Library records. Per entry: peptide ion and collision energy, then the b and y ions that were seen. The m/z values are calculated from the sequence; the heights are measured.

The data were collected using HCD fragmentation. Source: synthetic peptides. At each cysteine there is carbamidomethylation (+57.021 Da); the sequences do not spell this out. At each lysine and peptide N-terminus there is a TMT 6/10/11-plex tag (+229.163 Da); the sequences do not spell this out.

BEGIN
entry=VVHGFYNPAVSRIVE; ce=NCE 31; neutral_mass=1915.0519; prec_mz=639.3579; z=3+
moz:148.060, I:50, ann:y_1
moz:247.129, I:40, ann:y_2
moz:283.187, I:280, ann:b_3++
moz:311.697, I:999, ann:b_4++
moz:329.239, I:50, ann:b_1
moz:385.232, I:859, ann:b_5++
moz:428.307, I:170, ann:b_2
moz:435.756, I:390, ann:y_8++
moz:466.763, I:340, ann:b_6++
moz:492.777, I:20, ann:y_9++
moz:516.314, I:20, ann:y_4
moz:523.785, I:739, ann:b_7++
moz:565.366, I:130, ann:b_3
moz:572.311, I:90, ann:b_8++
moz:603.346, I:120, ann:y_5
moz:607.830, I:50, ann:b_9++
moz:622.387, I:120, ann:b_4
moz:702.414, I:150, ann:y_6
moz:769.456, I:80, ann:b_5
moz:773.452, I:100, ann:y_7
moz:778.930, I:10, ann:b_12++
moz:835.472, I:10, ann:b_13++
moz:870.504, I:470, ann:y_8
moz:885.007, I:10, ann:b_14++
moz:932.519, I:40, ann:b_6
moz:984.547, I:120, ann:y_9
moz:1046.562, I:70, ann:b_7
moz:1147.611, I:40, ann:y_10
END

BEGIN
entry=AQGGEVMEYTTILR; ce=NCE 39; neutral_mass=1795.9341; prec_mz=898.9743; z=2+
moz:175.119, I:999, ann:y_1
moz:288.203, I:190, ann:y_2
moz:301.207, I:969, ann:b_1
moz:429.266, I:500, ann:b_2
moz:486.287, I:140, ann:b_3
moz:502.335, I:150, ann:y_4
moz:543.309, I:120, ann:b_4
moz:603.382, I:110, ann:y_5
moz:672.351, I:799, ann:b_5
moz:766.446, I:410, ann:y_6
moz:771.420, I:919, ann:b_6
moz:895.488, I:100, ann:y_7
moz:902.460, I:490, ann:b_7
moz:1026.529, I:170, ann:y_8
moz:1031.503, I:819, ann:b_8
moz:1125.597, I:260, ann:y_9
moz:1194.566, I:170, ann:b_9
moz:1254.640, I:60, ann:y_10
moz:1295.614, I:110, ann:b_10
moz:1311.661, I:120, ann:y_11
moz:1368.683, I:330, ann:y_12
moz:1396.662, I:70, ann:b_11
moz:1496.741, I:190, ann:y_13
moz:1622.830, I:90, ann:b_13
END

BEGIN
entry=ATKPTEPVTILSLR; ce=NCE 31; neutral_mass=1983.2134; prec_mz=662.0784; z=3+
moz:175.119, I:250, ann:y_1
moz:380.260, I:500, ann:b_3++
moz:543.832, I:999, ann:b_6++
moz:692.416, I:250, ann:b_9++
moz:898.572, I:500, ann:y_8
moz:1225.715, I:250, ann:y_11
END

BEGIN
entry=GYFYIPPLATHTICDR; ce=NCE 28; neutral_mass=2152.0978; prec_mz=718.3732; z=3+
moz:175.119, I:50, ann:y_1
moz:401.187, I:50, ann:y_6++
moz:450.177, I:20, ann:y_3
moz:450.255, I:20, ann:b_2
moz:451.711, I:20, ann:y_7++
moz:487.230, I:40, ann:y_8++
moz:563.261, I:30, ann:y_4
moz:592.298, I:70, ann:y_10++
moz:597.323, I:130, ann:b_3
moz:640.824, I:999, ann:y_11++
moz:664.308, I:90, ann:y_5
moz:697.366, I:20, ann:y_12++
moz:760.387, I:460, ann:b_4
moz:801.367, I:80, ann:y_6
moz:873.471, I:659, ann:b_5
moz:902.415, I:80, ann:y_7
moz:973.452, I:80, ann:y_8
moz:1086.536, I:30, ann:y_9
moz:1183.589, I:150, ann:y_10
moz:1280.642, I:160, ann:y_11
END

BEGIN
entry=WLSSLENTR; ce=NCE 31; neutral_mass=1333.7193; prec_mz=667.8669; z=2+
moz:175.119, I:460, ann:y_1
moz:276.167, I:120, ann:y_2
moz:390.210, I:470, ann:y_3
moz:416.250, I:769, ann:b_1
moz:519.252, I:60, ann:y_4
moz:529.334, I:450, ann:b_2
moz:616.366, I:230, ann:b_3
moz:632.336, I:80, ann:y_5
moz:703.398, I:350, ann:b_4
moz:719.368, I:190, ann:y_6
moz:806.400, I:659, ann:y_7
moz:816.482, I:410, ann:b_5
moz:919.484, I:999, ann:y_8
moz:945.524, I:719, ann:b_6
moz:1059.567, I:260, ann:b_7
moz:1160.615, I:240, ann:b_8
END

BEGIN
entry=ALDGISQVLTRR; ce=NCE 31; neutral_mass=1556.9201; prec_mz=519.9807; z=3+
moz:166.114, I:20, ann:y_2++
moz:175.119, I:440, ann:y_1
moz:216.638, I:20, ann:y_3++
moz:273.180, I:50, ann:y_4++
moz:301.207, I:70, ann:b_1
moz:322.714, I:50, ann:y_5++
moz:331.220, I:30, ann:y_2
moz:386.743, I:60, ann:y_6++
moz:414.291, I:50, ann:b_2
moz:430.259, I:140, ann:y_7++
moz:432.268, I:100, ann:y_3
moz:515.312, I:999, ann:y_9++
moz:529.318, I:699, ann:b_3
moz:545.352, I:170, ann:y_4
moz:572.825, I:50, ann:y_10++
moz:586.340, I:659, ann:b_4
moz:629.367, I:90, ann:y_11++
moz:644.420, I:100, ann:y_5
moz:692.411, I:360, ann:b_11++
moz:699.424, I:410, ann:b_5
moz:772.479, I:30, ann:y_6
moz:786.456, I:160, ann:b_6
moz:859.511, I:40, ann:y_7
moz:914.514, I:200, ann:b_7
moz:1013.583, I:60, ann:b_8
moz:1126.667, I:20, ann:b_9
moz:1227.715, I:10, ann:b_10
END

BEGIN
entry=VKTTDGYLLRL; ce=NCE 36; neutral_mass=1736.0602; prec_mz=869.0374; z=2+
moz:288.203, I:50, ann:y_2
moz:329.239, I:90, ann:b_1
moz:401.287, I:20, ann:y_3
moz:502.313, I:160, ann:b_5++
moz:530.824, I:70, ann:b_6++
moz:612.355, I:310, ann:b_7++
moz:668.897, I:330, ann:b_8++
moz:686.497, I:80, ann:b_2
moz:704.922, I:50, ann:y_10++
moz:725.440, I:120, ann:b_9++
moz:734.456, I:999, ann:y_6
moz:787.544, I:30, ann:b_3
moz:803.490, I:120, ann:b_10++
moz:849.483, I:40, ann:y_7
moz:950.531, I:30, ann:y_8
moz:1003.619, I:519, ann:b_5
moz:1051.578, I:50, ann:y_9
moz:1223.704, I:80, ann:b_7
moz:1336.788, I:60, ann:b_8
moz:1408.836, I:70, ann:y_10
moz:1449.872, I:40, ann:b_9
END

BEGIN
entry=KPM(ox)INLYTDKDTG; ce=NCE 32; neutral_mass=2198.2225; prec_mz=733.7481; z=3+
moz:294.218, I:629, ann:b_1++
moz:342.744, I:50, ann:b_2++
moz:416.262, I:230, ann:b_3++
moz:433.227, I:50, ann:y_6++
moz:472.804, I:290, ann:b_4++
moz:514.759, I:60, ann:y_7++
moz:529.825, I:869, ann:b_5++
moz:586.367, I:789, ann:b_6++
moz:587.428, I:749, ann:b_1
moz:649.372, I:809, ann:y_4
moz:667.899, I:509, ann:b_7++
moz:718.423, I:190, ann:b_8++
moz:764.399, I:480, ann:y_5
moz:775.936, I:400, ann:b_9++
moz:806.908, I:80, ann:y_12++
moz:865.446, I:999, ann:y_6
moz:1028.510, I:719, ann:y_7
moz:1141.594, I:230, ann:y_8
moz:1255.637, I:170, ann:y_9
moz:1368.721, I:70, ann:y_10
END

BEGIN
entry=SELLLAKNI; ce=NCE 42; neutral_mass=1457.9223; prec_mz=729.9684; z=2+
moz:317.202, I:230, ann:b_1
moz:446.245, I:799, ann:b_2
moz:559.329, I:849, ann:b_3
moz:603.403, I:310, ann:y_3
moz:607.400, I:210, ann:b_7++
moz:664.421, I:160, ann:b_8++
moz:672.413, I:999, ann:b_4
moz:674.440, I:400, ann:y_4
moz:785.497, I:599, ann:b_5
moz:787.524, I:330, ann:y_5
moz:856.534, I:320, ann:b_6
moz:900.608, I:160, ann:y_6
moz:1013.692, I:80, ann:y_7
moz:1142.735, I:50, ann:y_8
END

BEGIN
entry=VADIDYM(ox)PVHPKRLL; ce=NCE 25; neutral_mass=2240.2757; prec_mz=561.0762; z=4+
moz:396.931, I:80, ann:y_8+++
moz:400.276, I:10, ann:b_2
moz:428.303, I:50, ann:y_5++
moz:445.943, I:60, ann:y_9+++
moz:496.832, I:70, ann:y_6++
moz:500.297, I:130, ann:y_10+++
moz:515.303, I:130, ann:b_3
moz:538.639, I:40, ann:y_11+++
moz:546.366, I:30, ann:y_7++
moz:594.893, I:999, ann:y_8++
moz:628.387, I:60, ann:b_4
moz:668.410, I:110, ann:y_9++
moz:743.414, I:230, ann:b_5
moz:749.942, I:50, ann:y_10++
moz:807.455, I:30, ann:y_11++
moz:906.477, I:70, ann:b_6
moz:1053.512, I:10, ann:b_7
END

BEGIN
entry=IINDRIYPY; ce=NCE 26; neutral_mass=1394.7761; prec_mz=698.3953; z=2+
moz:279.134, I:999, ann:y_2
moz:343.254, I:390, ann:b_1
moz:421.258, I:320, ann:b_5++
moz:442.197, I:200, ann:y_3
moz:456.338, I:170, ann:b_2
moz:477.800, I:190, ann:b_6++
moz:559.332, I:999, ann:b_7++
moz:570.381, I:80, ann:b_3
moz:607.858, I:340, ann:b_8++
moz:685.408, I:939, ann:b_4
moz:711.382, I:929, ann:y_5
moz:826.409, I:50, ann:y_6
moz:841.509, I:60, ann:b_5
moz:940.452, I:200, ann:y_7
moz:954.593, I:60, ann:b_6
moz:1053.536, I:539, ann:y_8
moz:1117.657, I:310, ann:b_7
END

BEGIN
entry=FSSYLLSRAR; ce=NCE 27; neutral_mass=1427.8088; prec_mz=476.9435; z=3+
moz:175.119, I:789, ann:y_1
moz:245.148, I:80, ann:y_4++
moz:246.156, I:220, ann:y_2
moz:301.690, I:150, ann:y_5++
moz:358.232, I:150, ann:y_6++
moz:377.239, I:90, ann:b_1
moz:402.257, I:60, ann:y_3
moz:489.289, I:350, ann:y_4
moz:526.796, I:200, ann:y_9++
moz:551.303, I:519, ann:b_3
moz:592.337, I:539, ann:b_8++
moz:602.373, I:210, ann:y_5
moz:627.856, I:519, ann:b_9++
moz:714.366, I:999, ann:b_4
moz:827.450, I:460, ann:b_5
END

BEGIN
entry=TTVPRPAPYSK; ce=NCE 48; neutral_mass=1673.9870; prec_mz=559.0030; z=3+
moz:331.218, I:420, ann:b_1
moz:362.216, I:90, ann:y_4++
moz:376.276, I:300, ann:y_1
moz:392.748, I:110, ann:b_5++
moz:432.266, I:999, ann:b_2
moz:441.274, I:30, ann:b_6++
moz:463.308, I:519, ann:y_2
moz:476.793, I:20, ann:b_7++
moz:531.334, I:719, ann:b_3
moz:572.837, I:30, ann:y_8++
moz:606.851, I:10, ann:b_9++
moz:626.371, I:230, ann:y_3
moz:628.387, I:30, ann:b_4
moz:672.896, I:10, ann:y_10++
moz:723.424, I:430, ann:y_4
moz:794.461, I:80, ann:y_5
moz:891.514, I:120, ann:y_6
moz:1299.726, I:10, ann:b_10
END